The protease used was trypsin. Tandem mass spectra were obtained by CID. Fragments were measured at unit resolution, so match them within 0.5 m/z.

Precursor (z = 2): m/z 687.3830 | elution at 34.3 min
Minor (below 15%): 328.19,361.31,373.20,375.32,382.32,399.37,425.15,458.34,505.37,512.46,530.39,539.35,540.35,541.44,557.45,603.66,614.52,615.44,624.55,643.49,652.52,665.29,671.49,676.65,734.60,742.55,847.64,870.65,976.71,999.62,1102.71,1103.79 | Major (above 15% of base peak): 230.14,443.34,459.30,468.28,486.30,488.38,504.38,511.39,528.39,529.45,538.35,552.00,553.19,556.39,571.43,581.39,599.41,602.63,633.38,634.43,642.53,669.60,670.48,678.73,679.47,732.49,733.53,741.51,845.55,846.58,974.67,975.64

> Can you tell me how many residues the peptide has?
The peptide has 12 residues.

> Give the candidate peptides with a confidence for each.
GLTKEIVEEISR
Match probability: 99%
Other candidates: none in contention

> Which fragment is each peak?
y3 (375.32), b4-H2O (382.32), y4 (504.38), y4 isotope (505.37), b5-H2O (511.39), b5 (529.45), b5 isotope (530.39), y9^2+ (552.00), y10^2+ (602.63), a6 (614.52), b6-H2O (624.55), y5 (633.38), y5 isotope (634.43), b6 (642.53), b6 isotope (643.49), precursor-H2O^2+ (678.73), y6 (732.49), y6 isotope (733.53), b7 (741.51), b7 isotope (742.55), y7 (845.55), y7 isotope (846.58), b8 (870.65), y8 (974.67), y8 isotope (975.64), b9 (999.62), y9 (1102.71), y9 isotope (1103.79)

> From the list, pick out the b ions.
b5, b6, b7, b8 and b9.

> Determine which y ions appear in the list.
y3, y4, y5, y6, y7, y8, y9 and y10.

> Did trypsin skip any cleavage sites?
1 skipped, after K4.